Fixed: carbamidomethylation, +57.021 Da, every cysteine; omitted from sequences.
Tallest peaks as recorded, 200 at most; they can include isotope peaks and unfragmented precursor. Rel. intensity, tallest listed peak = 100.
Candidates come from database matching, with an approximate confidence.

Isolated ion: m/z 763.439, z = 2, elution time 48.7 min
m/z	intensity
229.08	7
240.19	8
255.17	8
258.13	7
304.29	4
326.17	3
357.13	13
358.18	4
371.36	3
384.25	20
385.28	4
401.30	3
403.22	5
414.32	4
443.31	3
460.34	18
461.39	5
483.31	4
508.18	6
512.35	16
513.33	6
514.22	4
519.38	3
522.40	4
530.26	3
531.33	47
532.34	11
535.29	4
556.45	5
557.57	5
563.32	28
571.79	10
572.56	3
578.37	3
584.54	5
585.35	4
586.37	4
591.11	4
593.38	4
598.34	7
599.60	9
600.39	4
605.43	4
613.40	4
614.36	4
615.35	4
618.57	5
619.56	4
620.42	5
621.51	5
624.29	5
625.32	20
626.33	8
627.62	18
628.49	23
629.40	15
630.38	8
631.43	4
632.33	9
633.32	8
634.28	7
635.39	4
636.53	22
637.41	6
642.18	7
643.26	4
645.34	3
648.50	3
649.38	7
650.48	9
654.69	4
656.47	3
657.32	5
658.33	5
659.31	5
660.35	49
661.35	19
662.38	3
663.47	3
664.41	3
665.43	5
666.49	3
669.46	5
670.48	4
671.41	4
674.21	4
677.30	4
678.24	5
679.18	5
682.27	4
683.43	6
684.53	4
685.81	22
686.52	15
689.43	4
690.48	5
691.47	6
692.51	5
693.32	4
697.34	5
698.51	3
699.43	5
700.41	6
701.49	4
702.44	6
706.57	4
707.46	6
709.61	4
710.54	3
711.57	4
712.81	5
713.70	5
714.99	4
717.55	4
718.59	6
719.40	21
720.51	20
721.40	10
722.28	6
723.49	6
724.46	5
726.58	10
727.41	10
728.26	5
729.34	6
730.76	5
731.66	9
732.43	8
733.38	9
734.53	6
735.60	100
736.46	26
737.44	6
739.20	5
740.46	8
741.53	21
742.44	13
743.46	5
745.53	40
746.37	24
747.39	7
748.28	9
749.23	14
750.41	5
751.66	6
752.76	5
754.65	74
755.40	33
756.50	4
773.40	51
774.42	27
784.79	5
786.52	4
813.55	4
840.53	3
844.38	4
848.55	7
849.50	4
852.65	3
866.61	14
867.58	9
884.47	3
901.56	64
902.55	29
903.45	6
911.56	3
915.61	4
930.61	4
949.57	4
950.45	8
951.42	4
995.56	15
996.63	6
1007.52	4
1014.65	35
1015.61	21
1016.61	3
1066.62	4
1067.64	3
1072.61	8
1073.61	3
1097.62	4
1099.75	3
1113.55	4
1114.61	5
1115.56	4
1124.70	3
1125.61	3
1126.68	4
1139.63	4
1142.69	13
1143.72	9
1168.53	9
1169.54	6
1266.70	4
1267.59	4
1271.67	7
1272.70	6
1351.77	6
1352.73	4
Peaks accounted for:
255.17: b2
304.29: y2
384.25: b3
403.22: y3
460.34: y4
461.39: y4 isotope
512.35: b4
531.33: y5
532.34: y5 isotope
571.79: y10^2+
625.32: b5
626.33: b5 isotope
636.53: y11^2+
660.35: y6
661.35: y6 isotope
754.65: p-H2O^2+
773.40: y7
774.42: y7 isotope
848.55: b7-H2O
866.61: b7
867.58: b7 isotope
901.56: y8
902.55: y8 isotope
995.56: b8
1014.65: y9
1015.61: y9 isotope
1066.62: b9
1124.70: y10-H2O
1142.69: y10
1143.72: y10 isotope
1351.77: b12
Proposed sequence: (+42.01)-LVEQLKLEAGVER
How sure: 0.90
Mods: acetylation on the N-terminus
Theoretical neutral mass: 1524.8512 Da
Measured neutral mass: 1524.863 Da
Order not shown by the fragments: L1-V2

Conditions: Conditions of this sample: run type: standard; material: synthetic tryptic peptide pool. Fragmentation was carried out by CID, with Orbitrap Fusion ETD as the instrument. Expect fragment mass errors of up to 0.5 m/z. Source: synthetic peptides.